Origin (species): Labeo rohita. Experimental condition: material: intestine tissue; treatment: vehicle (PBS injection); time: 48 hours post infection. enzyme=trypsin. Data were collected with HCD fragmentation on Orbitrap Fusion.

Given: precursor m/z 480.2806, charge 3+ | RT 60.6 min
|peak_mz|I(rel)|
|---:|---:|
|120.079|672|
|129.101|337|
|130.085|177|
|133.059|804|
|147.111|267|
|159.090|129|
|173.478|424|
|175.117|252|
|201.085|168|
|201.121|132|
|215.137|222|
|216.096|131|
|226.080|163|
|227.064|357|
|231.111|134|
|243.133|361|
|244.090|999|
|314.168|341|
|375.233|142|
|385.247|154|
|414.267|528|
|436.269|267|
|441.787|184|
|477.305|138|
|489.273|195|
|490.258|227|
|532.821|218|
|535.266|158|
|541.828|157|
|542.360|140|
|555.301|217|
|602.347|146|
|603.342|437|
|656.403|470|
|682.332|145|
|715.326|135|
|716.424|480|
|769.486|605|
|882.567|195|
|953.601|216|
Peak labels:
- 147.111: y1
- 414.267: y4
- 542.360: y5
- 656.403: y6
- 769.486: y7
- 385.247: y7++
- 882.567: y8
- 441.787: y8++
- 953.601: y9
- 477.305: y9++
- 541.828: y10++
- 244.090: b2
- 129.101: y1-H2O
- 130.085: y1-NH3
- 532.821: y10-H2O++
- 226.080: b2-H2O
- 227.064: b2-NH3
- 216.096: a2
- 201.085: internal-EA
- 215.137: internal-IE-CO
- 243.133: internal-IE
- 314.168: internal-IEA
Leading candidate: DQIEAILNKPGLK
Confidence: very strong, 99%
Other possibilities: n/a
Modified residues: none | Calculated mass: 1437.8191 Da | Error: +0.6 ppm | Share of listed intensity explained: 56% | Bond coverage: 9 of 12 | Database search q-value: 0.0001 | Precursor neutral mass: 1437.820 Da